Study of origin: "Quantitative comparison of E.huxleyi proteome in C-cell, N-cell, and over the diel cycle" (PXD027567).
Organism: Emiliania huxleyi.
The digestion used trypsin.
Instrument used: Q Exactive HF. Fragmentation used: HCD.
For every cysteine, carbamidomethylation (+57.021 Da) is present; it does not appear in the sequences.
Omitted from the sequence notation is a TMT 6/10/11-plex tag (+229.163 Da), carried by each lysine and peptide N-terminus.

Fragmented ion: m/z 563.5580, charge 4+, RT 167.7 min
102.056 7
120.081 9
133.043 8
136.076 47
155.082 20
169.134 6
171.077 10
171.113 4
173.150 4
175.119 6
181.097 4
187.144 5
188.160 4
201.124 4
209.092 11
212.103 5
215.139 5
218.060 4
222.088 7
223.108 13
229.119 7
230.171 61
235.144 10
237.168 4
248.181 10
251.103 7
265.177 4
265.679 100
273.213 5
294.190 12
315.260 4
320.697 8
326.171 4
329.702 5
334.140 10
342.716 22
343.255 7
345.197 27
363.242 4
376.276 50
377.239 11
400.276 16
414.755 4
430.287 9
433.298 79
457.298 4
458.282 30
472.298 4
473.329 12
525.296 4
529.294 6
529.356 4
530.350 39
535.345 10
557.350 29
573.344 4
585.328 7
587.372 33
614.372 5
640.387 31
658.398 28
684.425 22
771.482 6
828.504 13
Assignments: y1+ +K 376.276, y2+ +G 433.298, y3+ +P 530.350, y3++ 265.679, y4+ +G 587.372, y4++ 294.190, y5+ +P 684.425, y5++ 342.716, b1+ +D 345.197, b2+ +L 458.282, b3+ +V 557.350, b4+ +T 658.398, b5+ +L 771.482, b6+ +G 828.504, y8-H2O++ 529.294, b4-H2O+ 640.387, a2+ 430.287, a3+ 529.356, int. PG 155.082, int. LG 171.113, int. TL-CO 187.144, int. VT 201.124, int. GPG 212.103, int. TL 215.139, int. GC 218.060, int. SY-CO 223.108, int. VE 229.119, int. SY 251.103, int. VEP 326.171, imm E 102.056, imm C(cam) 133.043, imm Y 136.076, tag ion 230.171
Rank 1: DLVTLGCTSYVEPGPGK
Estimated confidence: 99%
Not ruled out: none in contention
Chemical formula: C94[13C]8H165N21[15N]2O31S
Calculated monoisotopic mass: 2250.1972 Da
Intensity explained: 78%
Order not shown by the fragments: C7-E12